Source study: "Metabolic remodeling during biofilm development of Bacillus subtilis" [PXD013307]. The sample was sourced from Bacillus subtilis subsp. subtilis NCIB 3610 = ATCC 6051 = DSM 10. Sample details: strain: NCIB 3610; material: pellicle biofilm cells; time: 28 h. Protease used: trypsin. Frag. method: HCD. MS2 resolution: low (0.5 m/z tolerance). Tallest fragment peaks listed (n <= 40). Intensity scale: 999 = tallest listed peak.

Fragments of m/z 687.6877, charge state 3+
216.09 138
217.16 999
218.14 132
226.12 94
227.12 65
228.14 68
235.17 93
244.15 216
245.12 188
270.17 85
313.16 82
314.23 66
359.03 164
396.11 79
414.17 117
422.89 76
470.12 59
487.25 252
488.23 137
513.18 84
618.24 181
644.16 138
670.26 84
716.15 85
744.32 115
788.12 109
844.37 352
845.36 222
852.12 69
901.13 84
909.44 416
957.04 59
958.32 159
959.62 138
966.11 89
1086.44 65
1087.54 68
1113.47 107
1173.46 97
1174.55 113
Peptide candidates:
1) MINESTVLSKNPEMPSRK 0.99
Modifications: none; Calculated mass: 2060.0394 Da; Mass error: +0.9 ppm; Intensity explained: 60%; Bonds covered: 8 of 17; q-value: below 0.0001; From protein: Uncharacterized protein YxbA (yxbA, P46325); Position in protein: 1-18; Protein's organism: Bacillus subtilis
Fragment ions: [(487.25, "y4"), (244.15, "y4(2+)"), (618.24, "y5"), (844.37, "y7"), (422.89, "y7(2+)"), (958.32, "y8"), (1173.46, "y10"), (744.32, "y13(2+)"), (852.12, "y15(2+)"), (909.44, "y16(2+)"), (359.03, "b3"), (788.12, "b14(2+)"), (217.16, "a2"), (644.16, "y11(2+) or y17(3+)"), (845.36, "y7 iso1")]